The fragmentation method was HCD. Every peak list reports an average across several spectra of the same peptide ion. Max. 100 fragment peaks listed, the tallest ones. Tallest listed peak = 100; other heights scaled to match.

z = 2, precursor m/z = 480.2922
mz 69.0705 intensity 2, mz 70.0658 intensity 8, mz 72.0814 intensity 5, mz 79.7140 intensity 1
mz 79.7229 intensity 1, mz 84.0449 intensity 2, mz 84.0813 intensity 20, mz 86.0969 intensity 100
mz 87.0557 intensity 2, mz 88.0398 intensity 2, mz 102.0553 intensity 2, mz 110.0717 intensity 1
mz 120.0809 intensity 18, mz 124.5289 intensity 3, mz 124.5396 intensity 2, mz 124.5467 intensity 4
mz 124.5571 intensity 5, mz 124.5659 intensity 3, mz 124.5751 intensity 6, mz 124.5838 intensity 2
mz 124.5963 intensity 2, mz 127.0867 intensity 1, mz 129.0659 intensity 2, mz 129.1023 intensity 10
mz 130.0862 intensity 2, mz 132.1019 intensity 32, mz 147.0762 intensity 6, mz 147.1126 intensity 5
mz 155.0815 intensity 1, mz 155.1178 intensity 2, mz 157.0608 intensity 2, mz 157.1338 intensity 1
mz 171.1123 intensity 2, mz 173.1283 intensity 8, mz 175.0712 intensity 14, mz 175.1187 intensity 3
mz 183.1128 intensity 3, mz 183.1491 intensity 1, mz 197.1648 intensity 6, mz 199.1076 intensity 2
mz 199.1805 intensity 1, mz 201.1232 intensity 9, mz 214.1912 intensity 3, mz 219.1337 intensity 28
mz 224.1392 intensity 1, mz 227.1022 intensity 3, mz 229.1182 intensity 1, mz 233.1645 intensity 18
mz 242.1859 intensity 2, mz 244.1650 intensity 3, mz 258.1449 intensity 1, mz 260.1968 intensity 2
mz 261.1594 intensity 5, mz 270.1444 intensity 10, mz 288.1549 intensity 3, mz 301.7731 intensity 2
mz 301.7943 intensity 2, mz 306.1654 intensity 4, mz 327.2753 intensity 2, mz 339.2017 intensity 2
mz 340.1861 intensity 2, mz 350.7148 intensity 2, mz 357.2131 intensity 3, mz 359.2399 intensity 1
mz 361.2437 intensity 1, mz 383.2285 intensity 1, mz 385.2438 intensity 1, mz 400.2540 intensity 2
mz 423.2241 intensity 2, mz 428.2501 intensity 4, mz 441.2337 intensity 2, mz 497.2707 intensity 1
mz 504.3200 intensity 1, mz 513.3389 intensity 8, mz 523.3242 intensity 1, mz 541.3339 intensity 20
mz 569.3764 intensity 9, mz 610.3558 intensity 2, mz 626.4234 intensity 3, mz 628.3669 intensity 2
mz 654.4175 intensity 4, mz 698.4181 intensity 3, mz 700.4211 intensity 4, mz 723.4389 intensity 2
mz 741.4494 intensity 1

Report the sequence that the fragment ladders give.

The precursor ion at m/z 480.2922 carries charge 2+, so its neutral mass is 958.570 Da.

The y ions, taken from the C-terminus, build up from water plus a proton (19.018):
y1 132.1019: +113.0841 = L/I
y2 219.1337: +87.0318 = S
y3 306.1654: +87.0317 = S
Step from the final y ion to the whole peptide (MH+): 653.41 = a gap (residues unknown)

b fragments, read from the N-terminus, starting with one proton (1.007):
b2 242.1859: +241.1786 = possibly K + L/I (order not shown)
b3 357.2131: +115.0272 = D
b4 428.2501: +71.0370 = A
b5 541.3339: +113.0838 = L/I
b6 654.4175: +113.0836 = L/I
b7 741.4494: +87.0319 = S
How far from the last b ion to MH+ minus water? 200.12 = possibly L/I + S, or T + V (order not shown)

So far the sequence reads <241.1786>DALLSSL, with masses in place of the unread parts. Each L may be isoleucine.

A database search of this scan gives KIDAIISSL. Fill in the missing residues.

The gap of 241.1786 is KI, calculated 241.179.
Total: 958.570 Da calculated, 958.570 Da from the precursor.

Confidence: secure, 99%
What each peak is: imm K-NH3 = 84.0813, imm L/I = 86.0969, imm D = 88.0398, y1 = 132.1019, internal-SS-CO = 147.0762, internal-SS-H2O = 157.0608, internal-SS = 175.0712, y2-H2O = 201.1232, a2 = 214.1912, y2 = 219.1337, internal-ID = 229.1182, b2 = 242.1859, y3-H2O = 288.1549, y3 = 306.1654, b3-H2O = 339.2017, b3-NH3 = 340.1861, b3 = 357.2131, internal-AIIS = 385.2438, a4 = 400.2540, b4 = 428.2501, a5 = 513.3389, b5-H2O = 523.3242, b5 = 541.3339, a6 = 626.4234, b6 = 654.4175, b7-H2O = 723.4389, b7 = 741.4494